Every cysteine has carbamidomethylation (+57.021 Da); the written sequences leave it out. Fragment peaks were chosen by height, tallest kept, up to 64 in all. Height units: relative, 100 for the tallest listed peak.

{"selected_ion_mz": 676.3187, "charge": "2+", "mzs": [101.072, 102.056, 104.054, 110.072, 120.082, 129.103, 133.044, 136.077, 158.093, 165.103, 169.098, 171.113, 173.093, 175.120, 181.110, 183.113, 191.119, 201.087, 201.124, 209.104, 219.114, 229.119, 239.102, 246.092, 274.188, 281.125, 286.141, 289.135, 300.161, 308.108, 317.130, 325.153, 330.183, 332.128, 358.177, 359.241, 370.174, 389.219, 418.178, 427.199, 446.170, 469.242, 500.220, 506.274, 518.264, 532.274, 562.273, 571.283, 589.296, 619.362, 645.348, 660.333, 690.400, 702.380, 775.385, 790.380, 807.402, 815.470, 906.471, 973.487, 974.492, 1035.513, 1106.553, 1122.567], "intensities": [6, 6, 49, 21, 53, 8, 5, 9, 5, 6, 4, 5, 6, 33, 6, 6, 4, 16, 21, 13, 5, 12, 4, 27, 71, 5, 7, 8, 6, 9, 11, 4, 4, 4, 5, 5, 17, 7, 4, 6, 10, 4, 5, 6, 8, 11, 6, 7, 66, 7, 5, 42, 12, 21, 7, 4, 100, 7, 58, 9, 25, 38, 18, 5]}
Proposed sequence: GGMAEVFAAEDVR (0.99)
Bonds covered: 10 of 12; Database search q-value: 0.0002; Protein: non-specific serine/threonine protein kinase (pknB3, A0ABY3Z2U3); Position in protein: 52-64; Order taken from the database: G1-M3
Assignments:
imm(E): 102.06
imm(M): 104.05
imm(F): 120.08
y1-NH3: 158.09
int AE-CO: 173.09
y1: 175.12
int FA-CO: 191.12
int AE: 201.09
int EV-CO: 201.12
int FA: 219.11
int EV: 229.12
b3: 246.09
y2: 274.19
a4: 289.14
b4: 317.13
int MAE: 332.13
y3: 389.22
a5: 418.18
b5: 446.17
y4: 518.26
y5-H2O: 571.28
y5: 589.30
y6: 660.33
y7-NH3: 790.38
y7: 807.40
y8: 906.47
y9: 1035.51
y10: 1106.55

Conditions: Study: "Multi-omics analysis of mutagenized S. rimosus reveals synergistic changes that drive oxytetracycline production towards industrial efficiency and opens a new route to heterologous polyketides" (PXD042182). Sampled organism(s): Streptomyces rimosus subsp. rimosus. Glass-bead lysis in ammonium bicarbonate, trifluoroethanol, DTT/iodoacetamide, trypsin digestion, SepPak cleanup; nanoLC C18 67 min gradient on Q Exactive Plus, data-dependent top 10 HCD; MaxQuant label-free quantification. The sample: material: cells. Protease used: trypsin. Peaks come from MaxQuant's processed lists, in which most multiply charged fragments are given as 1+.